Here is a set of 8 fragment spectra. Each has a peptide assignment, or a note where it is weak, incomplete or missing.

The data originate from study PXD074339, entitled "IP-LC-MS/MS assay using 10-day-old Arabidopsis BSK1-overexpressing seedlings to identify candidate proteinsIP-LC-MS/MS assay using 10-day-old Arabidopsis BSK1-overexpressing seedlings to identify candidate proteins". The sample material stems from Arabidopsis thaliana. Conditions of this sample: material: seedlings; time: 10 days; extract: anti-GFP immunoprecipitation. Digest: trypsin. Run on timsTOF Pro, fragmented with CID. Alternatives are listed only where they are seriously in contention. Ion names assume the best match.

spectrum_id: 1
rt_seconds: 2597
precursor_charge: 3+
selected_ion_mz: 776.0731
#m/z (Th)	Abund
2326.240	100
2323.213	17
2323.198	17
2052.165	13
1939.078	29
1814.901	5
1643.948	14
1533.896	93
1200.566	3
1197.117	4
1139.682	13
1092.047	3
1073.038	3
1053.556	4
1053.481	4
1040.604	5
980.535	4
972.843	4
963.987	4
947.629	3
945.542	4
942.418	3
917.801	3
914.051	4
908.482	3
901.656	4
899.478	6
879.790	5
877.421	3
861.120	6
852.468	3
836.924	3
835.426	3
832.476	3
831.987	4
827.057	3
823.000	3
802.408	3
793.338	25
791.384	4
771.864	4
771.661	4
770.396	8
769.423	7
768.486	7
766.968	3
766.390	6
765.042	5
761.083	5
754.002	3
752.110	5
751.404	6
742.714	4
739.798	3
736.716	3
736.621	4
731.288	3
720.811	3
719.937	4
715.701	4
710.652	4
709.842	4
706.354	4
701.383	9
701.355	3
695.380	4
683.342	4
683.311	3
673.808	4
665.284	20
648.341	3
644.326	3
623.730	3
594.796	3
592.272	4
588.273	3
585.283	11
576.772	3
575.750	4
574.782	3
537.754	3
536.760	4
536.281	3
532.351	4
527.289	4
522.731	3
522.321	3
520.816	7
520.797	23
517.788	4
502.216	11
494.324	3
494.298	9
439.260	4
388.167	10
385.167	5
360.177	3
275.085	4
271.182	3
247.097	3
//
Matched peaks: 1040.604 y10, 520.797 y10^2+, 1139.682 y11, 1533.896 y15, 1939.078 y18, 2052.165 y19, 275.085 b2, 388.167 b3, 502.216 b4, 665.284 b5, 793.338 b6, 1643.948 y16-H2O, 360.177 a3, 770.396 prec-NH3^3+, 2326.240 prec
Likeliest peptide: (+57.02)-C(+57.02)GINYQPPTVVPGGDLAKVQR (toss-up, 40%); else none of these (toss-up, 60%)

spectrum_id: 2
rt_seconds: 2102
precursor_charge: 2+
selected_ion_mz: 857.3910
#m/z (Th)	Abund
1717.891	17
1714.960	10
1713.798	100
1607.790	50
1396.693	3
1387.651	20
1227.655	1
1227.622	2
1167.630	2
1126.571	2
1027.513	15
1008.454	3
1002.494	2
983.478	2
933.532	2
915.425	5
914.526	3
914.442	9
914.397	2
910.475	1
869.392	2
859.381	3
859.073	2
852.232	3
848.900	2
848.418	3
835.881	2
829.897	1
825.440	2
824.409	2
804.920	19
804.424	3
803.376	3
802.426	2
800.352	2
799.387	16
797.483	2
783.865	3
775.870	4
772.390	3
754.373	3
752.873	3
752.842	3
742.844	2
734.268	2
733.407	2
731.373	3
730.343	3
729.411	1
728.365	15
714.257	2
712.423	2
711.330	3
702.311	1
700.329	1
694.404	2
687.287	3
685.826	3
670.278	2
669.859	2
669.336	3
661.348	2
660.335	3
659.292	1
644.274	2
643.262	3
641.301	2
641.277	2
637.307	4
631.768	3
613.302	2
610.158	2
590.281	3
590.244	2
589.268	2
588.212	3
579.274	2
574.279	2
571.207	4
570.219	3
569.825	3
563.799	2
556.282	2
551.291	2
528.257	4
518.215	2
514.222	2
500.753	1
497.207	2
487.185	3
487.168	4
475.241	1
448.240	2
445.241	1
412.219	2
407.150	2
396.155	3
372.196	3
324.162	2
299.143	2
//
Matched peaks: 574.279 y4, 728.365 y6, 799.387 y7, 914.397 y8, 1027.513 y9, 1126.571 y10, 563.799 y10^2+, 1227.622 y11, 1387.651 y12, 775.870 y13^2+, 487.168 b3, 588.212 b4, 687.287 b5, 800.352 b6, 711.330 y6-NH3, 685.826 y12-NH3^2+, 299.143 a2, 659.292 a5
Likeliest peptide: YYC(+57.02)TVIDAPGHRDF (near certain, 99%)

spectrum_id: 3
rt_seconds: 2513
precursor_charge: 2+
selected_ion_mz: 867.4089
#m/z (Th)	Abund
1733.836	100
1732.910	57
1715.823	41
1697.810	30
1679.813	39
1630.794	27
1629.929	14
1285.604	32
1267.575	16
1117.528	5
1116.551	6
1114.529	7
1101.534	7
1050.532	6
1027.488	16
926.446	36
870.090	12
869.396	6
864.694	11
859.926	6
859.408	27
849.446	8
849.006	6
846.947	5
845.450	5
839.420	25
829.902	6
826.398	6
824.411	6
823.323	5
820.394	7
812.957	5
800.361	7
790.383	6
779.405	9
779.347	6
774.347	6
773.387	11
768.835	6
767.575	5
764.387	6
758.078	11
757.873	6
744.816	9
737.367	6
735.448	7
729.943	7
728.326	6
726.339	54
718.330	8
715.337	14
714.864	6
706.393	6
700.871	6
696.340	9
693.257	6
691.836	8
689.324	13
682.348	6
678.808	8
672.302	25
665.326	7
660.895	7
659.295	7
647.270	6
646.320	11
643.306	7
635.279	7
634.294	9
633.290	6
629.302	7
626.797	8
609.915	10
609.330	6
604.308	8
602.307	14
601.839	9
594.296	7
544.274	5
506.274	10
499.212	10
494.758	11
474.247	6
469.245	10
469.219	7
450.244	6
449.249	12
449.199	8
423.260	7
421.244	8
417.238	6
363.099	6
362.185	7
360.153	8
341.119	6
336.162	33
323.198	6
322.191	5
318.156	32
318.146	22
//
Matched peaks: 322.191 y2, 469.219 y3, 726.339 y5, 839.420 y6, 926.446 y7, 1027.488 y8, 1114.529 y9, 1285.604 y11, 643.306 y11^2+, 773.387 y13^2+, 336.162 b3, 449.249 b4, 506.274 b5, 1050.532 y9-CH4SO, 1267.575 y11-H2O, 634.294 y11-H2O^2+, 764.387 y13-H2O^2+, 318.146 b3-H2O, 602.307 b6-H2O, 689.324 b7-H2O, 790.383 b8-H2O, 1733.836 prec
Likeliest peptide: STFIGNSTSIQEM(+15.99)FR (near certain, 99%)

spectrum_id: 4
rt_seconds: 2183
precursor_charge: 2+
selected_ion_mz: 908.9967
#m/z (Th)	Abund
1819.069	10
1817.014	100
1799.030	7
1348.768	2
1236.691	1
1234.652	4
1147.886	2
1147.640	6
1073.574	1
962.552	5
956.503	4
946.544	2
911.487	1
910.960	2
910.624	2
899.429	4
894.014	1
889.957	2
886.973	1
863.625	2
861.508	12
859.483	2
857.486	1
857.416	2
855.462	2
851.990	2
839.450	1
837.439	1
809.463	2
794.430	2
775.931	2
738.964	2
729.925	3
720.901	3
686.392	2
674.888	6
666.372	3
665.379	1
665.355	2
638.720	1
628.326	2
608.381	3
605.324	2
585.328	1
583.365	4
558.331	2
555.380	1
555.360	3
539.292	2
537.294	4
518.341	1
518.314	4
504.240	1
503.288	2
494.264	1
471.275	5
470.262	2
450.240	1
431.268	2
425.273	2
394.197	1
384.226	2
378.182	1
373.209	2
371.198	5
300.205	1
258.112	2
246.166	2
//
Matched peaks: 431.268 y3, 518.314 y4, 665.379 y5, 861.508 y7, 962.552 y8, 1147.640 y10, 1234.652 y11, 859.483 y15^2+, 470.262 b4, 855.462 b8, 956.503 b9, 1073.574 y9-NH3, 537.294 y9-NH3^2+, 794.430 y14-NH3^2+, 837.439 b8-H2O, 1817.014 prec
Likeliest peptide: VLEQLSGQTPVFSK(+57.02)AR (likely, 70%); else none of these (long shot, 30%)

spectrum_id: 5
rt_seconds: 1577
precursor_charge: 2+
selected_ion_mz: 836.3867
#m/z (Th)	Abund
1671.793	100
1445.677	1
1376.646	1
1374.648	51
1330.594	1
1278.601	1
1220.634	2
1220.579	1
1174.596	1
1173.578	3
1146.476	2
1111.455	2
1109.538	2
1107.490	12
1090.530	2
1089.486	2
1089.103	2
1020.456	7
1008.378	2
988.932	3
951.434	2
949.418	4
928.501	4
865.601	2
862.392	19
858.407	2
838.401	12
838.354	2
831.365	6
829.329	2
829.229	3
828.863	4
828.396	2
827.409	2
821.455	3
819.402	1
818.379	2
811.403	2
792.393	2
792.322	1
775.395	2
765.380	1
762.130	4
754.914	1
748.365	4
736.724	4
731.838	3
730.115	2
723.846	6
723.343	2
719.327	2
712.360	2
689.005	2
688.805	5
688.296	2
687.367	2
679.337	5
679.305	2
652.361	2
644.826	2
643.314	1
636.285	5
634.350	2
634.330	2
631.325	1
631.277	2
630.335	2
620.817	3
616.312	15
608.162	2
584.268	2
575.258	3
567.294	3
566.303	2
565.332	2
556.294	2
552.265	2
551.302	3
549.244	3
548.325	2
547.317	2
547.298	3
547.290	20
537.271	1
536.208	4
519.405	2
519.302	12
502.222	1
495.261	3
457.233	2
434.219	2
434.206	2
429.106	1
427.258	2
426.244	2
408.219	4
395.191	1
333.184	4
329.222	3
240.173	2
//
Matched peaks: 549.244 y4, 862.392 y7, 949.418 y8, 1020.456 y9, 1107.490 y10, 1220.579 y11, 1374.648 y13, 1445.677 y14, 723.343 y14^2+, 395.191 b4, 502.222 y9-NH3^2+, 1089.486 y10-H2O, 679.305 y13-NH3^2+, 434.206 b5-H2O, 547.290 b6-H2O, 634.330 b7-H2O, 792.393 b9-H2O, 1671.793 prec
Likeliest peptide: EPAPGISASPSEENMR (near certain, 98%)

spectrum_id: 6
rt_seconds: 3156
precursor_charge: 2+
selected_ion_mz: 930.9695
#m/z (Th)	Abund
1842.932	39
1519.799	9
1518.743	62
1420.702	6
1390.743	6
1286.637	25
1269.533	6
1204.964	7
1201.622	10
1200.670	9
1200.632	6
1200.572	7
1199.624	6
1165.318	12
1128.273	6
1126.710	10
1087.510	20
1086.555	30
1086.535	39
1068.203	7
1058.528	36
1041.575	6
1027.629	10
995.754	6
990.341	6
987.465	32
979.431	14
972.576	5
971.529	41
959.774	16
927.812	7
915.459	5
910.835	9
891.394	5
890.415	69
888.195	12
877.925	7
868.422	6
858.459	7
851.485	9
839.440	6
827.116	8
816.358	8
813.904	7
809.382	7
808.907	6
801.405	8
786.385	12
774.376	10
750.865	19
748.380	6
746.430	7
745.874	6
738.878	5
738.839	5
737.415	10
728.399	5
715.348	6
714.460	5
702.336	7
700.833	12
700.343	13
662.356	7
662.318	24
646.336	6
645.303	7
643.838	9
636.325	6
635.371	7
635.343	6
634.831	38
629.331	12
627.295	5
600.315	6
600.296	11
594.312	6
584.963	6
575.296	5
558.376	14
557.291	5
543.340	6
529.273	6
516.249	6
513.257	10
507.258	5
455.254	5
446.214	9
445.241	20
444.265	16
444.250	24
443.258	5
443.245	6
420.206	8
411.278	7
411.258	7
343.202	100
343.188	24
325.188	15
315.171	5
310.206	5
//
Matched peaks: 343.202 y3, 444.250 y4, 575.296 y5, 662.318 y6, 971.529 y9, 890.415 b7, 987.465 b8, 1086.535 b9, 1199.624 b10, 600.315 b10^2+, 1286.637 b11, 643.838 b11^2+, 1518.743 b13, 557.291 y5-H2O, 645.303 y6-NH3, 808.907 y14-NH3^2+, 634.831 b11-H2O^2+, 700.343 b12-H2O^2+, 700.833 b12-NH3^2+, 750.865 b13-H2O^2+, 315.171 a3, 1200.632 b10 iso1
Likeliest peptide: (+57.02)-GIDRDFEPVLSMTPLN (long shot, 10%); else GIDRDFE(+57.02)PVLSMTPLN (long shot, 10%); else GIDRD(+57.02)FEPVLSMTPLN (long shot, 5%); else GID(+57.02)RDFEPVLSMTPLN (long shot, 5%); else none of these (likely, 70%)

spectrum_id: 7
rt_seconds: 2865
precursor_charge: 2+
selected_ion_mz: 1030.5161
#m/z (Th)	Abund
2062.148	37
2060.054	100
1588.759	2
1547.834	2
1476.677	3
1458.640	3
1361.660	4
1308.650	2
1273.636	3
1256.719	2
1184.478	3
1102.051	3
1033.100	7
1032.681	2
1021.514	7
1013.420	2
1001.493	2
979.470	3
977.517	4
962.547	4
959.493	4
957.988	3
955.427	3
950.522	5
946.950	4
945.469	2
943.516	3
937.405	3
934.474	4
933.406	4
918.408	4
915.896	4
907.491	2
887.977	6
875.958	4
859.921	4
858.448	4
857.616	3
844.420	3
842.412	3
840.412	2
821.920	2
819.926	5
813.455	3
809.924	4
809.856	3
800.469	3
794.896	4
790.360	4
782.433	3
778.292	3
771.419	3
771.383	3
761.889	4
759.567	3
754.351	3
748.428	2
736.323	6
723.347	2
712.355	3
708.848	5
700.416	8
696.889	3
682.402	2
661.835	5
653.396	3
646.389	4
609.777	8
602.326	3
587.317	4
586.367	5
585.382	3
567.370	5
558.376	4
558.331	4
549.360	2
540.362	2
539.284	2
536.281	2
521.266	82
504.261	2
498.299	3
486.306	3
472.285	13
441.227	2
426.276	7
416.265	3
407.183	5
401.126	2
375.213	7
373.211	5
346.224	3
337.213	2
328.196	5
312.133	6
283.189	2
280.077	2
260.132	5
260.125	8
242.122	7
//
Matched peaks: 521.266 y4, 858.448 y7, 945.469 y8, 1273.636 y12, 1588.759 y15, 794.896 y15^2+, 844.420 y16^2+, 260.125 b3, 373.211 b4, 472.285 b5, 959.493 b10, 602.326 y5-H2O, 840.412 y7-H2O, 809.924 b17-H2O^2+, 1021.514 prec-H2O^2+
Likeliest peptide: TTGIVLDSGDGVSHTVPIYE (toss-up, 55%); else none of these (toss-up, 45%)

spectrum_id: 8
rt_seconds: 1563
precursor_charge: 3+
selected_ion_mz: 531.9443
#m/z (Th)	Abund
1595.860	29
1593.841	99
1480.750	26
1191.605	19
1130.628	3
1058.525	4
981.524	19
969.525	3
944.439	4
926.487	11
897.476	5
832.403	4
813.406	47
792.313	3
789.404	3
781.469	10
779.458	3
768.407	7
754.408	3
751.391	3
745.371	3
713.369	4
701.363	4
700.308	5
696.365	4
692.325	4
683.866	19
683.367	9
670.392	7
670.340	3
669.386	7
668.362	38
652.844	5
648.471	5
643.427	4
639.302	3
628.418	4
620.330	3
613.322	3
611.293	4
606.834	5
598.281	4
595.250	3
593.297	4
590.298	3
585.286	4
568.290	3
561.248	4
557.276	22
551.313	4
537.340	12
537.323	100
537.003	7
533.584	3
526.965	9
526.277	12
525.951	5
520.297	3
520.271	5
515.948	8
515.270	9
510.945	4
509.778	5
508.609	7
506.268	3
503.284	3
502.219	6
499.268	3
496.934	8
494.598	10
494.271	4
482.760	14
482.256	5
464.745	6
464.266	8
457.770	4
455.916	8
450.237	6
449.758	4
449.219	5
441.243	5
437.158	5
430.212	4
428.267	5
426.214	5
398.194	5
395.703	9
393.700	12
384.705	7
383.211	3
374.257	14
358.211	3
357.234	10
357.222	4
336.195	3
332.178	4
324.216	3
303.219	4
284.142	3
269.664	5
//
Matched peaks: 303.219 y2, 374.257 y3, 537.323 y4, 668.362 y5, 683.367 y10^2+, 455.916 y10^3+, 1480.750 y11, 494.271 b4, 813.406 b6, 926.487 b7, 357.234 y3-NH3, 520.297 y4-NH3, 398.194 b6-H2O^2+, 701.363 b11-H2O^2+, 525.951 prec-H2O^3+, 526.277 prec-NH3^3+, 1593.841 prec, 585.286 int(HKFD(+57.02))
Likeliest peptide: IDHKFD(+57.02)LMYAKR (long shot, 30%); else IDH(+57.02)KFDLMYAKR (long shot, 20%); else IDHK(+57.02)FDLMYAKR (long shot, 20%); else none of these (long shot, 30%)